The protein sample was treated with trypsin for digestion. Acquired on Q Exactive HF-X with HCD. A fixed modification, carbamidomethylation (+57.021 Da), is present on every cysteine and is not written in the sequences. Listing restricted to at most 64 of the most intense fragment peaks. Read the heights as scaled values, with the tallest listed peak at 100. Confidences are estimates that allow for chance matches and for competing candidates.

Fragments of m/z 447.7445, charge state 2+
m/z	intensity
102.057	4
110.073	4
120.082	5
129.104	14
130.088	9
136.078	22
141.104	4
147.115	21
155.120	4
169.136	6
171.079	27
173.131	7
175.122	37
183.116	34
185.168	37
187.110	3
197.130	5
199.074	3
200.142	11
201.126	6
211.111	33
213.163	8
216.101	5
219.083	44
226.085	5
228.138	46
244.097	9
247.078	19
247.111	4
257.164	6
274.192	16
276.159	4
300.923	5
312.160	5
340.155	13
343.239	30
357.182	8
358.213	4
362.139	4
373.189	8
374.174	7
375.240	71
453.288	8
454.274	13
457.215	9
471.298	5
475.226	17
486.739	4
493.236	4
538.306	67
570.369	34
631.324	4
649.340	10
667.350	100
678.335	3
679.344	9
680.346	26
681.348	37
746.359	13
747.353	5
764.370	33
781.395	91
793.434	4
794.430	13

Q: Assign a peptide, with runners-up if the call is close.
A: LNEYTVR
Estimated probability: 0.99
Lower-ranked matches: none in contention

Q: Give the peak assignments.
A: 667.35 -> y5 | 781.40 -> y6 | 375.24 -> y3 | 538.31 -> y4 | 228.14 -> b2 | 175.12 -> y1 | 183.12 -> internal-TV-H2O | 211.11 -> b2-NH3 | 764.37 -> y6-NH3 | 136.08 -> Y immonium | 274.19 -> y2 | 340.16 -> b3-NH3 | 200.14 -> a2 | 649.34 -> y5-H2O | 244.10 -> internal-NE | 357.18 -> b3 | 173.13 -> internal-TV-CO | 257.16 -> y2-NH3 | 201.13 -> internal-TV | 226.09 -> internal-NE-H2O | 216.10 -> internal-NE-CO | 358.21 -> y3-NH3 | 102.06 -> E immonium | 493.24 -> internal-EYTV

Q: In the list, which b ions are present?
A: b2 and b3.

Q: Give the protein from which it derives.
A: Phosphoglucomutase (CNY62_01030, A0A1D2L4F6, Brochothrix thermosphacta), residues 60 to 66 (not unique: other genes encoding it, 1).

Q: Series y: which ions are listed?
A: y1, y2, y3, y4, y5 and y6.